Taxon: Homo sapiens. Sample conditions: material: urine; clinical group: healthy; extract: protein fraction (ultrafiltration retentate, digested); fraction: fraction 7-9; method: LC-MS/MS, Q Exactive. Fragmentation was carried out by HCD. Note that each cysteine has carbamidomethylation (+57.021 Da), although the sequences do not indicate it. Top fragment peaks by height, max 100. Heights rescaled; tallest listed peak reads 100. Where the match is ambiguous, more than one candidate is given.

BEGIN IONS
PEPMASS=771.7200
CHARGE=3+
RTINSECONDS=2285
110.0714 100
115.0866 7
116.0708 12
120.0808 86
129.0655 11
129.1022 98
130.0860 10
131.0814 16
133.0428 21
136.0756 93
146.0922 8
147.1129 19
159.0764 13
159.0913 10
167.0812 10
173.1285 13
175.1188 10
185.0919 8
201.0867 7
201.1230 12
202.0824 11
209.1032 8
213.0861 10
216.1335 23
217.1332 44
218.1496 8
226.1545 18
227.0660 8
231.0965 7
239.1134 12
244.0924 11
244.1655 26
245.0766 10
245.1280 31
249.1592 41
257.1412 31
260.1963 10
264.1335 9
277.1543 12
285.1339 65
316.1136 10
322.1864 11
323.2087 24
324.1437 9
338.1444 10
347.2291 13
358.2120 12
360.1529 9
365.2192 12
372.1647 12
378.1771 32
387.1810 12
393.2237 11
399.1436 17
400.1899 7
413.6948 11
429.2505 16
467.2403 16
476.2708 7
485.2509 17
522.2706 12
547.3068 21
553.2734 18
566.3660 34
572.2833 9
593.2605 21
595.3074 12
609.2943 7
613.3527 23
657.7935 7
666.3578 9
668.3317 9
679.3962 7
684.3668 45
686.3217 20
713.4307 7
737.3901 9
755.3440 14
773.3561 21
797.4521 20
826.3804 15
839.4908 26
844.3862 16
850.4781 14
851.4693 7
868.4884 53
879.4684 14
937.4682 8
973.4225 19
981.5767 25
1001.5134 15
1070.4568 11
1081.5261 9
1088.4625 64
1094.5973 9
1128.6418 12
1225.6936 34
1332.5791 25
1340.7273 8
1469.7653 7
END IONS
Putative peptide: HFSISNSAEDPFIAIHAESKL [99%]
Modified residues: none
Molecular formula: C104H157N27O33
Theoretical neutral mass: 2312.1437 Da
Precursor mass error: -2.4 ppm
Observed mass: 2312.138 Da
Stretches of unproven order: H1-F2, K20-L21
Identified fragments: [(110.0714, "Imm-H"), (120.0808, "Imm-F"), (131.0814, "internal-SA-CO"), (159.0764, "internal-SA"), (173.1285, "internal-SI-CO"), (185.0919, "internal-DP-CO"), (201.0867, "internal-AE"), (201.1230, "internal-SI"), (202.0824, "internal-SN"), (209.1032, "internal-HA"), (213.0861, "internal-DP"), (216.1335, "internal-SK"), (217.1332, "internal-PF-CO"), (227.0660, "internal-ED-H2O"), (245.0766, "internal-ED"), (245.1280, "internal-PF"), (257.1412, "a2+"), (260.1963, "y2+"), (285.1339, "b2+"), (316.1136, "internal-AED"), (322.1864, "internal-AIH"), (338.1444, "internal-HAE"), (347.2291, "y3+"), (358.2120, "internal-PFI"), (360.1529, "internal-DPF"), (372.1647, "b3+"), (378.1771, "b7-H2O++"), (387.1810, "b7++"), (393.2237, "internal-AIHA"), (413.6948, "b8-H2O++"), (429.2505, "internal-PFIA"), (467.2403, "b4-H2O+"), (476.2708, "y4+"), (485.2509, "b4+"), (547.3068, "y5+"), (572.2833, "b5+"), (593.2605, "b11++"), (613.3527, "y11++"), (657.7935, "b12-H2O++"), (666.3578, "y6-H2O+"), (679.3962, "internal-PFIAIH"), (684.3668, "y6+"), (686.3217, "b6+"), (755.3440, "b7-H2O+"), (773.3561, "b7+"), (797.4521, "y7+"), (826.3804, "b8-H2O+"), (844.3862, "b8+"), (850.4781, "y8-H2O+"), (851.4693, "y8-NH3+"), (868.4884, "y8+"), (973.4225, "b9+"), (981.5767, "y9+"), (1070.4568, "b10-H2O+"), (1088.4625, "b10+"), (1128.6418, "y10+"), (1225.6936, "y11+"), (1332.5791, "b12+"), (1340.7273, "y12+"), (1469.7653, "y13+")]